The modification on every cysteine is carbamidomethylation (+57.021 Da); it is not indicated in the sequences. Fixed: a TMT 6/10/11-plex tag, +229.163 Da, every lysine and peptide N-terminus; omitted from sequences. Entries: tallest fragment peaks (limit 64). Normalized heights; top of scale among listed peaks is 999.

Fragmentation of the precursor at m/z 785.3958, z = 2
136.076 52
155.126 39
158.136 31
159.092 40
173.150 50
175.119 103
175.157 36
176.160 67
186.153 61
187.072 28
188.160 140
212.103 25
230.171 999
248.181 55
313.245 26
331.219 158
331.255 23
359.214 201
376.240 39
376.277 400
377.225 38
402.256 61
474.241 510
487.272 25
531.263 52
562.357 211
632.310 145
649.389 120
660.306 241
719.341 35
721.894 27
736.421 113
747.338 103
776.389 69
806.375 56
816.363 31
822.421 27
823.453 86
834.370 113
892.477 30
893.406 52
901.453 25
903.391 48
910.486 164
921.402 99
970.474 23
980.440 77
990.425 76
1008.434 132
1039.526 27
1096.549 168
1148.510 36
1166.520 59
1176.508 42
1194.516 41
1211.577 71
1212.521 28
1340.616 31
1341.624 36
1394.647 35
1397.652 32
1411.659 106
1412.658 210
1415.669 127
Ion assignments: 376.28 y1, 562.36 y2, 649.39 y3, 736.42 y4, 823.45 y5, 910.49 y6, 1039.53 y7, 1096.55 y8, 1211.58 y9, 359.21 b1, 474.24 b2, 531.26 b3, 660.31 b4, 747.34 b5, 834.37 b6, 921.40 b7, 1008.43 b8, 1194.52 b9, 892.48 y6-H2O, 816.36 b6-H2O, 903.39 b7-H2O, 990.43 b8-H2O, 1176.51 b9-H2O, 331.22 a1, 632.31 a4, 719.34 a5, 806.38 a6, 893.41 a7, 980.44 a8, 1166.52 a9, 776.39 p-H2O(2+), 187.07 internal-GE, 159.09 immonium W, 230.17 whole tag
Proposed peptides:
1) EN[Deamidated]GESSSSWK (0.99)
PTMs: deamidation on N2
Molecular formula: C61[13C]8H106N14[15N]2O25
Share of listed intensity explained: 75%
Protein match: Calcium/calmodulin-dependent protein kinase type 1D (Camk1d, Q8BW96)
Position in protein: 4-13
Protein's organism: Mus musculus
Precursor neutral mass: 1568.777 Da

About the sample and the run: The origin of the sample is Mus musculus. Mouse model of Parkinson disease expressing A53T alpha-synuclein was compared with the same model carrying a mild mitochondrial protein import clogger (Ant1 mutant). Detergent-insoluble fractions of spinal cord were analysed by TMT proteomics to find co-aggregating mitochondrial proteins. Sample conditions: material: spinal cord, Triton X-100 insoluble fraction; extract: 0.5% Triton X-100 insoluble fraction. Digestion of the proteins employed trypsin. Acquired on Orbitrap Fusion Lumos.